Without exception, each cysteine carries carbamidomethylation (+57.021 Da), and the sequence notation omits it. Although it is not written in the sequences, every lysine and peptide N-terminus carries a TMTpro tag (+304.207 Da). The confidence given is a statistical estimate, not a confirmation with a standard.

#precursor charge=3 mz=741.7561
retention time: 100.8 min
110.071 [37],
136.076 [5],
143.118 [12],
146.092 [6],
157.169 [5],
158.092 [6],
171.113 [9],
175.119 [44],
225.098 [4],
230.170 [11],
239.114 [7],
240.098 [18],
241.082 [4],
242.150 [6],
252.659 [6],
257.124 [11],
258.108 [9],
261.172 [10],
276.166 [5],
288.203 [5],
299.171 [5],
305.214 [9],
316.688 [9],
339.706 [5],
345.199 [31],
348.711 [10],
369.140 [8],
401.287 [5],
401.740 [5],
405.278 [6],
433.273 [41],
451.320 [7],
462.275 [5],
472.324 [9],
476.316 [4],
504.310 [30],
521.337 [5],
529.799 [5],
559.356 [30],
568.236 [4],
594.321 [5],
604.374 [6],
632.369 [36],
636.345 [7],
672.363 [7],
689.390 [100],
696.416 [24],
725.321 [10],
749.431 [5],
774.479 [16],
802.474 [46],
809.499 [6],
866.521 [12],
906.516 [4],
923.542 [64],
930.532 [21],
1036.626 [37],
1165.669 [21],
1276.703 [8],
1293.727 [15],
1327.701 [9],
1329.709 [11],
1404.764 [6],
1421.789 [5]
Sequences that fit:
* QAQGLQQELGGLHSALLR: almost certain, 99%
PTMs: only the fixed ones
Mass error: +0.4 ppm
Intensity explained: 81%
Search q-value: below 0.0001
Protein match: Integrator complex subunit 2 (INTS2, Q9H0H0)
Position in protein: 695-712
Ion assignments:
Imm-H 110.071
internal GL-CO 143.118
y1-NH3 158.092
internal GL 171.113
y1 175.119
internal HS 225.098
internal QE-H2O 240.098
internal LQ 242.150
internal QQ 257.124
internal QE 258.108
y2 288.203
internal QGL 299.171
whole tag 305.214
y6-H2O++ 339.706
y6++ 348.711
y3 401.287
a1 405.278
b1 433.273
y9++ 462.275
y4 472.324
a2 476.316
b2 504.310
y5 559.356
a3 604.374
b3 632.369
b4-NH3 672.363
b4 689.390
y6 696.416
a5 774.479
b5 802.474
y7 809.499
y8 866.521
y9-NH3 906.516
y9 923.542
b6 930.532
y10 1036.626
y11 1165.669
y12-NH3 1276.703
y12 1293.727
y13-NH3 1404.764
y13 1421.789

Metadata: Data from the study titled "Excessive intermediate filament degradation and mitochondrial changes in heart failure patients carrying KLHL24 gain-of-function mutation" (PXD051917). The analysed material came from Homo sapiens. The sample was digested using trypsin. Note that the data were acquired on Orbitrap Exploris 480 with HCD fragmentation.